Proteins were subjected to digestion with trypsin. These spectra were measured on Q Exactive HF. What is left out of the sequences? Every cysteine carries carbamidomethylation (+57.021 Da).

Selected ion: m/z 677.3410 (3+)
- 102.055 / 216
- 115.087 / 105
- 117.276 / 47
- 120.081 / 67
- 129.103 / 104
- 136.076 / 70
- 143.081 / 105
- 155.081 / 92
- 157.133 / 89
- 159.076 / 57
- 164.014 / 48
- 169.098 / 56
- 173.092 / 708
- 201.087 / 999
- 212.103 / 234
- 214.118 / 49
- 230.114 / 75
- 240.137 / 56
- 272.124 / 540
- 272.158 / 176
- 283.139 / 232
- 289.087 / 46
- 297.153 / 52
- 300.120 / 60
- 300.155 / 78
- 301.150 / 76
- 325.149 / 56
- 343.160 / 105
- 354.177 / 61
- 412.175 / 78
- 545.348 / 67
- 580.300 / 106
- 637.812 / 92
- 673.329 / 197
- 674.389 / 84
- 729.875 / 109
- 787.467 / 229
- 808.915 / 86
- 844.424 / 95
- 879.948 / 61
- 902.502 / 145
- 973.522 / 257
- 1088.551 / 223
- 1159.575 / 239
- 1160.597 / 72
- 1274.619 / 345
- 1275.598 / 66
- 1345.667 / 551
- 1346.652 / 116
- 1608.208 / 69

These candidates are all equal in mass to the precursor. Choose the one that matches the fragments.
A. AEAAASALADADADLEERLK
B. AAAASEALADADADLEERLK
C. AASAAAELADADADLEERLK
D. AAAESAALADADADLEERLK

Answer: A
Matching the b and y ions to the spectrum gives 19 for A, 15 for B, 16 for C and 17 for D.

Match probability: 99%
Ions assigned:
mz,ion
201.087,b2
173.092,a2
1345.667,y12
272.124,b3
1274.619,y11
973.522,y8
1159.575,y10
212.103,internal-AAS-H2O
787.467,y6
1088.551,y9
102.055,E immonium
673.329,y12²⁺
272.158,internal-SAL
902.502,y7
729.875,y13²⁺
580.300,y10²⁺
115.087,internal-AA-CO
143.081,internal-AA
343.160,b4
129.103,y1-H2O
844.424,y16²⁺
637.812,y11²⁺
808.915,y15²⁺
674.389,y5
300.155,internal-LAD
301.150,internal-AAAS
230.114,internal-AAS
545.348,y4
879.948,y17²⁺
159.076,internal-AS
325.149,b4-H2O
214.118,internal-AAA